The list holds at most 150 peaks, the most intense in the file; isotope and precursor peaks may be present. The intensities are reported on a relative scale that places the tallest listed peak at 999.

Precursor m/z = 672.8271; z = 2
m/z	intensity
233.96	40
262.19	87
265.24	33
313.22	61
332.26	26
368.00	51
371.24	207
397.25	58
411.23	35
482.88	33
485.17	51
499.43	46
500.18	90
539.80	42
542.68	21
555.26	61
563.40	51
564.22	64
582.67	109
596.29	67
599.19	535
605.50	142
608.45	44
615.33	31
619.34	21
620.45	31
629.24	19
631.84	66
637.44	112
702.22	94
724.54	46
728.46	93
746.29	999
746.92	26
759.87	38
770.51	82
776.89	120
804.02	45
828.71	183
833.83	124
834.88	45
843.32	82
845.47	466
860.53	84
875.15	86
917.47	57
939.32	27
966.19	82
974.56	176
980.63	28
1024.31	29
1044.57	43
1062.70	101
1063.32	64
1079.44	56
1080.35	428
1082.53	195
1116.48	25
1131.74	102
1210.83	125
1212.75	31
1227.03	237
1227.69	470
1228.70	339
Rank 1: AGELEVFNGYFV
Probability: 0.99
Mods: none
Calculated mass: 1343.6398 Da
Precursor mass error: -0.1 ppm
Share of listed intensity explained: 56%
Bonds covered: 7 of 11
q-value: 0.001
Source protein: Inter-alpha-trypsin inhibitor heavy chain H2 (ITIH2, P19823)
Position in protein: 285-296
Precursor neutral mass: 1343.640 Da
Peptide ends: one end was not made by the enzyme
Annotation:
y2+: 265.24
b4+: 371.24
y4+: 485.17
b5+: 500.18
y5+ or b6+: 599.19
b7-H2O+: 728.46
y6+: 746.29
b8-NH3+: 843.32
y7+: 845.47
b8+: 860.53
b9+: 917.47
y8+: 974.56
b10-NH3+: 1063.32
b10+: 1080.35
b11+: 1227.69
b11+ iso1: 1228.70

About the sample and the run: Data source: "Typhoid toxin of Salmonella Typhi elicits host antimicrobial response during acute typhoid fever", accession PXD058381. Taxonomy: Homo sapiens. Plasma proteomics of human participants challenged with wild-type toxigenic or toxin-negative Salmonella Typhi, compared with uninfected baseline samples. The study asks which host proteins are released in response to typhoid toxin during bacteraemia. Sample details: material: blood plasma, immunodepleted of 14 abundant proteins. The proteins underwent trypsin digestion. Acquisition: CID on LTQ Orbitrap Elite. The fragment scans are low resolution (about ±0.5 m/z).